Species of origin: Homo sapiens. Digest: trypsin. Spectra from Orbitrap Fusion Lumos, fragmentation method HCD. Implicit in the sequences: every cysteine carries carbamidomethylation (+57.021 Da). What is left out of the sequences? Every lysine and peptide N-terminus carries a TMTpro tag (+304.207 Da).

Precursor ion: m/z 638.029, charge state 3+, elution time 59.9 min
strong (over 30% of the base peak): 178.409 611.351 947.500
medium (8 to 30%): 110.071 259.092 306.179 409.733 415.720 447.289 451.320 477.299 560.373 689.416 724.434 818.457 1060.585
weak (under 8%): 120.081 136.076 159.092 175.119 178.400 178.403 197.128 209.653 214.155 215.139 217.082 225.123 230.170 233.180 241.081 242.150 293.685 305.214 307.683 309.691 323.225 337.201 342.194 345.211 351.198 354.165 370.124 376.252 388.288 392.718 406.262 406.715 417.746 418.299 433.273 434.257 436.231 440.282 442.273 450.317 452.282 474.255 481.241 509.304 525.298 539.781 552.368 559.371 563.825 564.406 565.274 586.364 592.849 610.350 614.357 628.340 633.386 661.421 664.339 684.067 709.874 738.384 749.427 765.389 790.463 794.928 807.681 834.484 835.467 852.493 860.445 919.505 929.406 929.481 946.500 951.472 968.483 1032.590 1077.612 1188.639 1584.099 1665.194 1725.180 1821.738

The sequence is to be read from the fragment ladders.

A neutral mass of 1911.065 Da follows from the precursor at m/z 638.029 with charge 3+.

y ladder, read from the C-terminal end, beginning with water plus a proton (19.018):
y1 451.320: +432.302 = K(+304.21)
y2 611.351: +160.031 = C(+57.02)
y3 724.434: +113.083 = L/I
y4 852.493: +128.059 = Q
Beyond the last y ion, up to the whole peptide (MH+): 1059.58 = residues not identified by this step

Stepping through the b ions from the N-terminus, beginning from a proton (1.007):
b1 376.252: +375.245 = A with the terminal +304.21
b2 447.289: +71.037 = A
b3 560.373: +113.084 = L/I
b4 689.416: +129.043 = possibly E
b5 818.457: +129.041 = E
b6 947.500: +129.043 = E
b7 1060.585: +113.085 = L/I
b8 1188.639: +128.054 = Q
From the end of the b ladder to the whole peptide (MH+, less water): 705.42 = residues not identified by this step

From these steps alone: AAL<gap 129.043>EELQLCK. L = Leu or Ile.

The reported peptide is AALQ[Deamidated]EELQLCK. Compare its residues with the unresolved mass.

- Q[Deamidated]: calculated 129.043, observed 129.043
Total: 1911.063 Da calculated, 1911.065 Da from the precursor.

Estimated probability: 99%
Peak labels:
b6: 947.500
y2: 611.351
y1: 451.320
b4: 689.416
y3: 724.434
b5: 818.457
b3: 560.373
b2: 447.289
internal Q[Deamidated]E: 259.092
b7: 1060.585
y2^2: 306.179
y4-NH3: 835.467
internal LQ: 242.150
a6: 919.505
internal Q[Deamidated]E-H2O: 241.081
b1: 376.252
tag ion: 305.214
y4: 852.493
a5: 790.463
internal LQ-CO: 214.155
b8: 1188.639
a4: 661.421
a7: 1032.590
y4-H2O: 834.484